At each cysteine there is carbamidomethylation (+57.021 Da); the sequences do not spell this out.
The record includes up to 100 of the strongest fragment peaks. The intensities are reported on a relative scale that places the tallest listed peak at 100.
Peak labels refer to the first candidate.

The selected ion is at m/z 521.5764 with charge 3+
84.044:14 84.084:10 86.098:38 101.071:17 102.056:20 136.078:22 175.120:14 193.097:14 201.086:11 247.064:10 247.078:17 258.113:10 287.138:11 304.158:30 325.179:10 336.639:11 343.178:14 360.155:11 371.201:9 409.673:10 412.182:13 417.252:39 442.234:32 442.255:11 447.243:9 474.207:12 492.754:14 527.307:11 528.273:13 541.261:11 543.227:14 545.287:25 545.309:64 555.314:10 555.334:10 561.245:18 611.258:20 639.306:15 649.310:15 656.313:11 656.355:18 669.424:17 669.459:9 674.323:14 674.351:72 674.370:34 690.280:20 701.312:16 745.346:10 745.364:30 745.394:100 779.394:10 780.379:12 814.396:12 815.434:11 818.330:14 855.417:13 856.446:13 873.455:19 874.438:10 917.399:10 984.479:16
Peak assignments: 745.394 [y6] | 674.351 [y5] | 545.309 [y4] | 417.252 [y3] | 86.098 [immonium L/I] | 442.234 [internal AEQL] | 304.158 [y2] | 102.056 [immonium E] | 690.280 [b6] | 873.455 [y7] | 656.355 [y5-H2O] | 561.245 [b5] | 101.071 [immonium Q] | 247.078 [b2] | 984.479 [y8-H2O] | 175.120 [y1] | 818.330 [b7] | 492.754 [y8-H2O++] | 543.227 [b5-H2O] | 528.273 [y4-NH3] | 855.417 [y7-H2O] | 474.207 [b4] | 527.307 [y4-H2O] | 360.155 [b3] | 287.138 [y2-NH3] | 258.113 [internal EQ]
Proposed peptides:
1) MDLNSEQAEQLER (prob. 99%)
Monoisotopic mass: 1561.7042 Da
Precursor error: +2.0 ppm
Matched intensity: 57%
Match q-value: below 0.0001
Protein: Protein FAM98B (FAM98B, Q52LJ0)
Species: Homo sapiens

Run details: Sample origin: Homo sapiens. Recorded for this sample: strain: 585A1 induced pluripotent stem cell line; material: cells. Digestion of the proteins employed trypsin. The data come from TripleTOF 5600.